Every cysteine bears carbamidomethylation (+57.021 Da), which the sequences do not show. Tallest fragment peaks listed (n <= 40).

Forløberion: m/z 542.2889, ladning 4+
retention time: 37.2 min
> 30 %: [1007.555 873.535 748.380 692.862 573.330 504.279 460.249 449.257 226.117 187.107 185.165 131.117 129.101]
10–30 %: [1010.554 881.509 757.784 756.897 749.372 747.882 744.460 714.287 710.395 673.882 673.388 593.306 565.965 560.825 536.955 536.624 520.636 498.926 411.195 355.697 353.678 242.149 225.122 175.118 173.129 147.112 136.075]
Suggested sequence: DVKEPHDPQIPSIHLGVER (probable)
Chemical formula: C95H152N28O30; Monoisotopic mass: 2165.1229 Da; Mass error: +1.6 ppm; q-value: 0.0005; Protein: Actin-like protein C08B11.6 (arp-6, Q09443); Taxon: Caenorhabditis elegans; Precursor neutral mass: 2165.126 Da; Order taken from the database: D1-H6, P8-Q9, P11-I13, G16-E18
Annotated peaks: 1007.555 = y9+ | 187.107 = a2+ | 504.279 = y9++ | 460.249 = y4+ | 449.257 = y12+++ | 573.330 = y5+ | 710.395 = y6+ | 411.195 = b7++ | 353.678 = b6++ | 175.118 = y1+ | 673.388 = y12++ | 355.697 = y6++ | 560.825 = y10++

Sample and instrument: Sample organism: Caenorhabditis elegans. Sample conditions: material: embryos; treatment: heat stress (26 °C); extract: GFP-Trap immunoprecipitation. Digest: trypsin. Instrument: Orbitrap Exploris 480; fragmentation: HCD.